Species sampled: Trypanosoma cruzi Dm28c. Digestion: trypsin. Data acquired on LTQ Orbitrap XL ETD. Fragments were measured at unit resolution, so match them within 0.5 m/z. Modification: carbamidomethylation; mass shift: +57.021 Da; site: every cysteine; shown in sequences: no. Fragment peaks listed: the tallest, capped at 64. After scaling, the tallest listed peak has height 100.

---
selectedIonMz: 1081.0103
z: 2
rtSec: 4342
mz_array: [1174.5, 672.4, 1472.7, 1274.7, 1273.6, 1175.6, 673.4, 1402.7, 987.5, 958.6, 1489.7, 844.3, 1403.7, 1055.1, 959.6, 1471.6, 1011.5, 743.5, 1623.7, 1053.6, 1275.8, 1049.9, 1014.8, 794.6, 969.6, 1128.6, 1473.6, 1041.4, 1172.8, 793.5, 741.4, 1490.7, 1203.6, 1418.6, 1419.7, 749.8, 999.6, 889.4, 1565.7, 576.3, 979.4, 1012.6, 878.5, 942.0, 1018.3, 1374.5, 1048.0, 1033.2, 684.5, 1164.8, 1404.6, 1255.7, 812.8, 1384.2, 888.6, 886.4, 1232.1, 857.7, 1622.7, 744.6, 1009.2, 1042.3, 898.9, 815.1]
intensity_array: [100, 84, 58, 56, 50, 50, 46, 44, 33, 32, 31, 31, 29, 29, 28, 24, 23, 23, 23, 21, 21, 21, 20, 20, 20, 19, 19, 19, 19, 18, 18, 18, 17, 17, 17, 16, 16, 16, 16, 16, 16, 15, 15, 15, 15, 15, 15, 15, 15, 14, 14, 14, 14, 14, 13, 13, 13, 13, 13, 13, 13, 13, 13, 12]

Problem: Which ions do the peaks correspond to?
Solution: 672.4 (y5+) | 673.4 (y5+ isotope) | 741.4 (b6-H2O+) | 743.5 (y6+) | 744.6 (y6+ isotope) | 844.3 (y7+) | 942.0 (y16++) | 958.6 (y8+) | 987.5 (b8+) | 999.6 (y17++) | 1174.5 (y10+) | 1175.6 (y10+ isotope) | 1203.6 (b10+) | 1273.6 (y11+) | 1402.7 (y12+) | 1403.7 (y12+ isotope) | 1418.6 (b12+) | 1419.7 (b12+ isotope) | 1471.6 (b13-H2O+) | 1472.7 (b13-NH3+) | 1473.6 (b13-NH3+ isotope) | 1489.7 (b13+) | 1490.7 (b13+ isotope) | 1565.7 (y13+) | 1622.7 (y14+)

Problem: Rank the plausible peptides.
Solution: YDLFGYEVDTNTAPWIEK 0.99

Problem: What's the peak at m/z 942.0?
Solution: The m/z 942.0 peak is y16++, meaning the last 16 residues (LFGYEVDTNTAPWIEK), charge 2+.

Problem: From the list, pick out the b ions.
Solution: b8, b10, b12 and b13.

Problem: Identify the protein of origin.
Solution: Ribonucleoprotein p18 (TCDM_06471, V5BGM9), residues 191 to 208.